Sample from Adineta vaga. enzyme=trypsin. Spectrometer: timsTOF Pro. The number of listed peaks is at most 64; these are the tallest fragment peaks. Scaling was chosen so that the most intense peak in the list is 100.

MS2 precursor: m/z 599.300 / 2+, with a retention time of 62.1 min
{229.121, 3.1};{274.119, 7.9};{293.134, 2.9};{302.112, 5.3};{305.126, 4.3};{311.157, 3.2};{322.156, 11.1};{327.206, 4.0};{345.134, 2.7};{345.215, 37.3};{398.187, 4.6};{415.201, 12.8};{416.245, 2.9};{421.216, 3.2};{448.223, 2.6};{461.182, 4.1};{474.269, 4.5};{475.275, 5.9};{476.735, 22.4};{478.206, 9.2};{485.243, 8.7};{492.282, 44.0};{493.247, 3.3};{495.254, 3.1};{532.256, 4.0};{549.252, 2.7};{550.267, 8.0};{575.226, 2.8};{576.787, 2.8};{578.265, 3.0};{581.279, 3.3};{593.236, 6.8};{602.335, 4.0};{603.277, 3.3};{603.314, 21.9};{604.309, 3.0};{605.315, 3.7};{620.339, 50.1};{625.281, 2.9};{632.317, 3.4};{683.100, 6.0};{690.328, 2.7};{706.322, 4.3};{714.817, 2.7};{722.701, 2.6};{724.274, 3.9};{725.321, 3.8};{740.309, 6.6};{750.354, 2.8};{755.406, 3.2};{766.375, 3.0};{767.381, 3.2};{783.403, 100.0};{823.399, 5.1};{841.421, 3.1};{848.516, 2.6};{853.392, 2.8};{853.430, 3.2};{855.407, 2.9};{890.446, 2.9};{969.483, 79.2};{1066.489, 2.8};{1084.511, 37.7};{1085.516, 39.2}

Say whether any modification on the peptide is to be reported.
None to report.

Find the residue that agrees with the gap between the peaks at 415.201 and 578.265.
The gap is 163.064, which matches tyrosine (Y), residue mass 163.063.

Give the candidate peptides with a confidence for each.
LDWYQFPTK (confidence 0.99)

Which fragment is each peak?
345.215 [y3], 492.282 [y4], 620.339 [y5], 783.403 [y6], 969.483 [y7], 485.243 [y7^2+], 1084.511 [y8], 229.121 [b2], 415.201 [b3], 578.265 [b4], 706.322 [b5], 853.392 [b6], 327.206 [y3-18], 474.269 [y4-18], 602.335 [y5-18], 603.314 [y5-17], 766.375 [y6-17], 476.735 [y7-17^2+], 1066.489 [y8-18], 550.267 [a4], 274.119 [internal-DW-28], 302.112 [internal-DW], 478.206 [internal-WYQ], 593.236 [internal-DWYQ], 625.281 [internal-WYQF], 1085.516 [y8 M+1]

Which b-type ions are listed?
b2, b3, b4, b5 and b6.

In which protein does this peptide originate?
Acetyl-coenzyme A synthetase (EDS130_LOCUS10032, A0A815EET8, Adineta ricciae), residues 52 to 60 (other genes whose proteins hold it: 1).

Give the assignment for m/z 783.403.
The peak at m/z 783.403 is the ion y6, which here means the last 6 residues (YQFPTK), charge 1+.